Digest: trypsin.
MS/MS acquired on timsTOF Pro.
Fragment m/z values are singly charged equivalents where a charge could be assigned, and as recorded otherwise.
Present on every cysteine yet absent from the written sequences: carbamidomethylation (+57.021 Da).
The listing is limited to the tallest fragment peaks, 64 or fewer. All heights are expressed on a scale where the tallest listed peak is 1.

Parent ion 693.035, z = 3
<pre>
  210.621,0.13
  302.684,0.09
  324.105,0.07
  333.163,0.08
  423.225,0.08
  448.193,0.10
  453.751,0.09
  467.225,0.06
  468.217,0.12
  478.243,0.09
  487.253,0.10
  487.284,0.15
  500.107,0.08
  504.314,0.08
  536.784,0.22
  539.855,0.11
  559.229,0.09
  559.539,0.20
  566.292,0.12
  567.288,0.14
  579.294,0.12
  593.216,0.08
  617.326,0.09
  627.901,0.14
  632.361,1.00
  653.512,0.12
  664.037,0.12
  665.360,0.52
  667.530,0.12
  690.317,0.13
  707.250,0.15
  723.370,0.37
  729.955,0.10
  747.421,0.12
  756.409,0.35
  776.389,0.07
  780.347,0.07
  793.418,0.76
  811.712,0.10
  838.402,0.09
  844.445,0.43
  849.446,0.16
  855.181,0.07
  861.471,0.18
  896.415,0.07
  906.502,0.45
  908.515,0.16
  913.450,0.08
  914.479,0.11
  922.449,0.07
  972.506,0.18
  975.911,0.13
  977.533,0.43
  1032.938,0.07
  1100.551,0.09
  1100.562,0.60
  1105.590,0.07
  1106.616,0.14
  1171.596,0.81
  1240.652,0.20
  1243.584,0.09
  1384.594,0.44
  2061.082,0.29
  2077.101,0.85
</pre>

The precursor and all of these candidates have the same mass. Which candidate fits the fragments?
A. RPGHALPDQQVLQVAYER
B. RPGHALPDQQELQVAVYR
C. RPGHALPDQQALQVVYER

Option C. Matched b and y ion counts: 9 for A, 8 for B and 16 for C.

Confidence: 0.99
Fragment annotation:
  453.751 y7^2
  467.225 y3
  478.243 b9-NH3^2
  566.292 y4
  617.326 y10^2
  632.361 b6
  665.360 y5
  723.370 y12^2
  756.409 b14^2
  776.389 y6-NH3
  793.418 y6
  844.445 b8
  906.502 y7
  972.506 b9
  977.533 y8
  1100.562 b10
  1105.590 y9
  1171.596 b11
  2077.101 precursor